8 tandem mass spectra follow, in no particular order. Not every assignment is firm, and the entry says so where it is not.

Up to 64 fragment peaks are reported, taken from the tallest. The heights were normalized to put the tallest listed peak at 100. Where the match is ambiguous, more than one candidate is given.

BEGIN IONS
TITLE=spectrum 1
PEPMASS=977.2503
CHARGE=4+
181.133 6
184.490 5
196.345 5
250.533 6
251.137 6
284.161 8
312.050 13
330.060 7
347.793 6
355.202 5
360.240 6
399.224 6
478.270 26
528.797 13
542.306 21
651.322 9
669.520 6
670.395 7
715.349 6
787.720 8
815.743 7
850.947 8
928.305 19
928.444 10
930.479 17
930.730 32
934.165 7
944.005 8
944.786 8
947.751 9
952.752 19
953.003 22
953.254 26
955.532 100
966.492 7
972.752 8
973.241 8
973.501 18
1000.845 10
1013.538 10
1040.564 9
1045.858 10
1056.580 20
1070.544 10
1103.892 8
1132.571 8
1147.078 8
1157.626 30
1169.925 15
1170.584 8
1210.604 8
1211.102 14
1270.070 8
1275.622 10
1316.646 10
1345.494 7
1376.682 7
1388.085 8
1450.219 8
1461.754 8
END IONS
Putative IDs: no peptide assigned

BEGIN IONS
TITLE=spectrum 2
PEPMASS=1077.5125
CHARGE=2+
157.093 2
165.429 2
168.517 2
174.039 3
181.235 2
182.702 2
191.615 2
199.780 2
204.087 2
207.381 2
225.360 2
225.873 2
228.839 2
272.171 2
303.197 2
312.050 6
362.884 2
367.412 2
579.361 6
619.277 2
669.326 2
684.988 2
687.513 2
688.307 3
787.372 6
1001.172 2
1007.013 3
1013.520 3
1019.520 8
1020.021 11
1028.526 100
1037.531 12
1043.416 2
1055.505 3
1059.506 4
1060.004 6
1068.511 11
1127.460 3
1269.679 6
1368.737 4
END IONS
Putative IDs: no peptide assigned

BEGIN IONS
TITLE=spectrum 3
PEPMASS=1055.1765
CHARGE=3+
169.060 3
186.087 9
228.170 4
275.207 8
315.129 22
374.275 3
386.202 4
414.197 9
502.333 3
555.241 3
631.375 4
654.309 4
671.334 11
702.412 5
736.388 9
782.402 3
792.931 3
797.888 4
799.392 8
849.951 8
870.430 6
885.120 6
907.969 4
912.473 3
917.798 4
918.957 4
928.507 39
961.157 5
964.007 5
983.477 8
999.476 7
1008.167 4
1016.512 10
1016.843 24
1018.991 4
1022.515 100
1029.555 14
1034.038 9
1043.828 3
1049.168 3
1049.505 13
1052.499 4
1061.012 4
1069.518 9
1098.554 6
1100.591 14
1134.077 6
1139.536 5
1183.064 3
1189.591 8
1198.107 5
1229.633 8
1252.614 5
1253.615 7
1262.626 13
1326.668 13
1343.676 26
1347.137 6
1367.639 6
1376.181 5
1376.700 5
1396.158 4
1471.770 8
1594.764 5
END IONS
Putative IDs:
- GQEVKEQAEAS[Phospho]IDNLKNEATPEAEQVKK, 0.99
Calculated monoisotopic mass: 3162.5082 Da; Explained intensity: 82%
Fragment annotation:
169.060 → b(2)-NH3
186.087 → b(2)
228.170 → int. VK
275.207 → y(2)
315.129 → b(3)
374.275 → y(3)
386.202 → a(4)
414.197 → b(4)
502.333 → y(4)
555.241 → int. PEAEQ
631.375 → y(5)
654.309 → b(6)-NH3
671.334 → b(6)
702.412 → y(6)
736.388 → y(13)^2
792.931 → y(14)^2
797.888 → b(15)-H3PO4^2
799.392 → b(7)
849.951 → y(15)^2
870.430 → b(8)
918.957 → b(17)-H3PO4^2
928.507 → y(8)
964.007 → y(17)^2
983.477 → b(18)-H3PO4^2
999.476 → b(9)
1018.991 → b(19)-H3PO4^2
1022.515 → parent-H3PO4^3
1029.555 → y(9)
1034.038 → y(19)-H3PO4^2
1049.168 → parent-H2O^3
1049.505 → parent-NH3^3
1052.499 → b(10)-H2O
1069.518 → b(20)-H3PO4^2
1098.554 → y(20)-H3PO4^2
1100.591 → y(10)
1134.077 → y(21)-H3PO4^2
1139.536 → b(11)-H3PO4
1183.064 → y(21)^2
1198.107 → y(22)-H3PO4^2
1229.633 → y(11)
1252.614 → b(12)-H3PO4
1253.615 → b(12)-H3PO4 iso1
1262.626 → y(23)-H3PO4^2
1343.676 → y(12)
1367.639 → b(13)-H3PO4
1396.158 → b(26)-H3PO4^2
1471.770 → y(13)
1594.764 → b(15)-H3PO4

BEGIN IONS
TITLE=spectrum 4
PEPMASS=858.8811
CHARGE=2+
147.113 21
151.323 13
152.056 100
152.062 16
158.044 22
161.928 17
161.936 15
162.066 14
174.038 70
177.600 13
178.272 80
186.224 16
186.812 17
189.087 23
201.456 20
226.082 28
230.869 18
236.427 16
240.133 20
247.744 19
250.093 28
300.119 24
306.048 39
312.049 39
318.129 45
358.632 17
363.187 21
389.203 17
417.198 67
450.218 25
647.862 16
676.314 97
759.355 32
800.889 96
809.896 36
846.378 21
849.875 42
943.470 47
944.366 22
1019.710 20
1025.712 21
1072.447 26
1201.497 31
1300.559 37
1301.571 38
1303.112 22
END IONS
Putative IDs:
- TSEVVEKST[Phospho]PESSEK, 0.80
- TSEVVEKS[Phospho]TPESSEK, 0.15
Fragment annotation, assuming the first:
147.113 → y(1)
189.087 → b(2)
300.119 → b(3)-H2O
318.129 → b(3)
363.187 → y(3)
389.203 → a(4)
417.198 → b(4)
450.218 → y(4)
676.314 → y(6)
759.355 → y(7)-H3PO4
809.896 → parent-H3PO4^2
846.378 → y(8)-H3PO4
849.875 → parent-H2O^2
943.470 → b(9)-H3PO4
944.366 → y(8)
1072.447 → y(9)
1201.497 → y(10)
1300.559 → y(11)
1301.571 → y(11) iso1

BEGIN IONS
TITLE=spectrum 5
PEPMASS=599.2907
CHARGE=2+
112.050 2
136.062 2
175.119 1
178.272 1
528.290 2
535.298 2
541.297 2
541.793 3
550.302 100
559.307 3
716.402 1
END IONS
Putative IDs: no reliable match

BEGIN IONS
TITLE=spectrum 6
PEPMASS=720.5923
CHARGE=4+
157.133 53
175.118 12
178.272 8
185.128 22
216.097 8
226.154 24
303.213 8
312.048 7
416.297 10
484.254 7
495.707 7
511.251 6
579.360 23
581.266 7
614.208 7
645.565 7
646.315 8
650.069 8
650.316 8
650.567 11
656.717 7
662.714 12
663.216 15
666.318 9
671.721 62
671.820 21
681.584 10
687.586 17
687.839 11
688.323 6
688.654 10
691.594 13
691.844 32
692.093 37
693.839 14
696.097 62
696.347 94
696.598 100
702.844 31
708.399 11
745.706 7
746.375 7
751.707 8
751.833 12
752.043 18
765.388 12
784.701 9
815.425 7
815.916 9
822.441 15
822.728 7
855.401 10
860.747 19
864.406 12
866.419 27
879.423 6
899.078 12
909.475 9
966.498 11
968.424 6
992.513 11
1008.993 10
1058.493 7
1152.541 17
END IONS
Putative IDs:
- AINTEHVGGLC[Carbamidomethyl]PKPGSS[Phospho]QGSNEYLKR, 0.55
- AINTEHVGGLC[Carbamidomethyl]PKPGS[Phospho]SQGSNEYLKR, 0.45
Fragment annotation, assuming the first:
157.133 → a(2)
175.118 → y(1)
185.128 → b(2)
303.213 → y(2)
416.297 → y(3)
579.360 → y(4)
666.318 → b(6)
696.097 → parent-H3PO4^4
696.347 → parent-H3PO4^4 iso1
696.598 → parent-H3PO4^4 iso2
702.844 → y(13)-H3PO4^2
708.399 → y(5)
751.833 → y(13)^2
765.388 → b(7)
815.425 → y(15)-H3PO4^2
815.916 → y(15)-H3PO4^2 iso1
855.401 → y(15)-H2O^2
864.406 → y(15)^2
879.423 → b(9)
899.078 → y(24)^3
909.475 → y(7)
966.498 → y(8)
992.513 → b(10)
1008.993 → y(19)-H3PO4^2
1152.541 → b(11)

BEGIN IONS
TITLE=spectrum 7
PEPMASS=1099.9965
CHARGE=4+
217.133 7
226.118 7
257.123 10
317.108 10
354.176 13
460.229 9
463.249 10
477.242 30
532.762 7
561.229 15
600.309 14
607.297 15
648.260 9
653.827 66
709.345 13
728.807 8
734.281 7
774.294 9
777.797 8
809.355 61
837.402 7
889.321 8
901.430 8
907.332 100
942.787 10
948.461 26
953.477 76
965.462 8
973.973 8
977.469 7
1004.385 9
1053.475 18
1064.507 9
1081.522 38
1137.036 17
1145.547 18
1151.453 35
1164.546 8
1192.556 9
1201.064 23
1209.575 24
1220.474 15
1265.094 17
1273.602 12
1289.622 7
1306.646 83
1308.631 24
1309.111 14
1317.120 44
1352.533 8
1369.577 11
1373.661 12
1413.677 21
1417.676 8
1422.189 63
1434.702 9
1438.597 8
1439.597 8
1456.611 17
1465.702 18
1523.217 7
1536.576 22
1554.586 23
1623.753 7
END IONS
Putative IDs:
- SRFS[Phospho]FSDPFSNDSPLSQQQSQQQQQQPQQPQQHSTQK, 0.60
- S[Phospho]RFSFSDPFSNDSPLSQQQSQQQQQQPQQPQQHSTQK, 0.35
Fragment annotation, assuming the first:
226.118 → int. QP
257.123 → int. QQ
317.108 → int. SND
354.176 → int. QQP
460.229 → b(4)-H3PO4
463.249 → y(4)
477.242 → y(8)^2
532.762 → y(9)-NH3^2
561.229 → int. PFSND
600.309 → y(5)
607.297 → b(5)-H3PO4
648.260 → int. PFSNDS
653.827 → y(11)^2
709.345 → y(12)-NH3^2
728.807 → b(13)-H3PO4^2
734.281 → b(12)^2
774.294 → b(6)-H2O
777.797 → b(13)^2
809.355 → b(7)-H3PO4
837.402 → y(14)-NH3^2
889.321 → b(7)-H2O
901.430 → y(15)-NH3^2
907.332 → b(7)
948.461 → y(24)^3
953.477 → y(8)
965.462 → y(16)-NH3^2
973.973 → y(16)^2
977.469 → y(25)^3
1004.385 → b(8)
1053.475 → b(9)-H3PO4
1064.507 → y(9)-NH3
1137.036 → y(19)-NH3^2
1145.547 → y(19)^2
1151.453 → b(9)
1201.064 → y(20)-NH3^2
1220.474 → b(10)-H2O
1265.094 → y(21)-NH3^2
1273.602 → y(21)^2
1289.622 → y(11)-NH3
1306.646 → y(11)
1317.120 → y(22)^2
1352.533 → b(11)
1369.577 → b(12)-H3PO4
1373.661 → y(23)^2
1413.677 → y(24)-NH3^2
1422.189 → y(24)^2
1434.702 → y(12)
1456.611 → b(13)-H3PO4
1465.702 → y(25)^2
1523.217 → y(26)^2
1536.576 → b(13)-H2O
1554.586 → b(13)
1623.753 → y(28)^2

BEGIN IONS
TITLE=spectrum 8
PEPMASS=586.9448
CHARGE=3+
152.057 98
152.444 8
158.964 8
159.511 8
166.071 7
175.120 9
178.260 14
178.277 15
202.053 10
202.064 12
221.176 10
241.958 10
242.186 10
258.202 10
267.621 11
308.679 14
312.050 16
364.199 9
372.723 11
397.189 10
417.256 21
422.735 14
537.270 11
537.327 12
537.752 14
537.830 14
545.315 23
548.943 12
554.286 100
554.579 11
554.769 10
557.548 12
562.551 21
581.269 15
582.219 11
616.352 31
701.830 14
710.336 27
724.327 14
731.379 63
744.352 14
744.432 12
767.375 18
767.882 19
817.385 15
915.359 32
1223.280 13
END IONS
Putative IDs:
- KIS[Phospho]GYGNDLDAQKNR, 0.98
Calculated monoisotopic mass: 1757.8098 Da; Explained intensity: 44%
Fragment annotation:
175.120 → y(1)
242.186 → b(2)
308.679 → y(5)^2
417.256 → y(3)
422.735 → y(7)^2
537.270 → y(9)^2
545.315 → y(4)
554.286 → parent-H3PO4^3
581.269 → parent-NH3^3
616.352 → y(5)
710.336 → y(13)-H3PO4^2
731.379 → y(6)
817.385 → b(8)-H3PO4
915.359 → b(8)

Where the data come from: The study's record names Saccharomyces cerevisiae and Homo sapiens. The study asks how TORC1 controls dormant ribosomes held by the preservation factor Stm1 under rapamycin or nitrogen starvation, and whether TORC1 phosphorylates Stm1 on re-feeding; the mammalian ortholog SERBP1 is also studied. For these measurements the instrument was Orbitrap Fusion Lumos.